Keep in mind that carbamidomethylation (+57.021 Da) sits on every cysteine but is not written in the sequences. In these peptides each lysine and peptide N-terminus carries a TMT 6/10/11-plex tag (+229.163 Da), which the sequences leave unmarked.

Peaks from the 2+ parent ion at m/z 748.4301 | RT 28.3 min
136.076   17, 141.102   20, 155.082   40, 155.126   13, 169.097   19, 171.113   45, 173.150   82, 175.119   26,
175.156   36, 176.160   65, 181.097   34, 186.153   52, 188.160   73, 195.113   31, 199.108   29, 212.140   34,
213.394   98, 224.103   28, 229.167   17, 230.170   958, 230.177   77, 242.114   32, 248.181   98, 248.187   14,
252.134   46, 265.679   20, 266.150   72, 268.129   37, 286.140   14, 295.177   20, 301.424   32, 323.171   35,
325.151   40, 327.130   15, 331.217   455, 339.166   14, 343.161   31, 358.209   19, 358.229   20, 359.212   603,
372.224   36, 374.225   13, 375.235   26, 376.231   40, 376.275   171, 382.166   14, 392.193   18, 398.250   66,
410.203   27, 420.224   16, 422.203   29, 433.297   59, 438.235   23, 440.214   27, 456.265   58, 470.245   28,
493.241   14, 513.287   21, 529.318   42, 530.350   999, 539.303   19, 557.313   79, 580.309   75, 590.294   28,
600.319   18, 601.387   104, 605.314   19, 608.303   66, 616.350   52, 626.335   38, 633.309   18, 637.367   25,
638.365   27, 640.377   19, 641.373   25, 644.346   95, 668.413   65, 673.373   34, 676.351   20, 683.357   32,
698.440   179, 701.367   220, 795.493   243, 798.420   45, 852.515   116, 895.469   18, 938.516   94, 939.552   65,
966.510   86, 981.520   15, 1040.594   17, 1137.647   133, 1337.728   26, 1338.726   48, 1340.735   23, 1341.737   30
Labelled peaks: {"y1": 376.275, "y2": 433.297, "y3": 530.350, "y4": 601.387, "y5": 698.440, "y6": 795.493, "y6++": 398.250, "y7": 852.515, "y8": 939.552, "y9": 1040.594, "y10": 1137.647, "b1": 359.212, "b2": 456.265, "b3": 557.313, "b4": 644.346, "b5": 701.367, "b6": 798.420, "b7": 895.469, "b8": 966.510, "b3-H2O": 539.303, "b4-H2O": 626.335, "b5-H2O": 683.357, "a1": 331.217, "a3": 529.318, "a4": 616.350, "a5": 673.373, "a8": 938.516, "int PA-CO": 141.102, "int GP": 155.082, "int PA": 169.097, "int PT-CO": 171.113, "int PT-H2O": 181.097, "int PP": 195.113, "int PT": 199.108, "int SGP-H2O": 224.103, "int SGP": 242.114, "int GPP": 252.134, "int PPA": 266.150, "int PTS-H2O": 268.129, "int PTS": 286.140, "int GPPA": 323.171, "int SGPP": 339.166, "int PTSG": 343.161, "int PPAPG": 420.224, "int PTSGP": 440.214, "tag ion": 230.170}
Candidates:
1. EPTSGPPAPGK [very high]
Modifications: only the fixed ones
Formula: C61[13C]8H112N14[15N]2O20
Calculated mass: 1494.8448 Da
Error: +0.6 ppm
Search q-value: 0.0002
Protein's organism: Mus musculus
Neutral mass: 1494.846 Da

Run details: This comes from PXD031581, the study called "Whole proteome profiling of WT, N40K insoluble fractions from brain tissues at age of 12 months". Taxonomy: Mus musculus. Recorded for this sample: run type: fraction series; material: hippocampus; time: 12 months of age; extract: RIPA-insoluble fraction (8 M urea, 2% SDS); tmt mix: wild type and N40K transgenic; fraction: 33. Digestion enzyme: trypsin. Acquired on Q Exactive HF with HCD.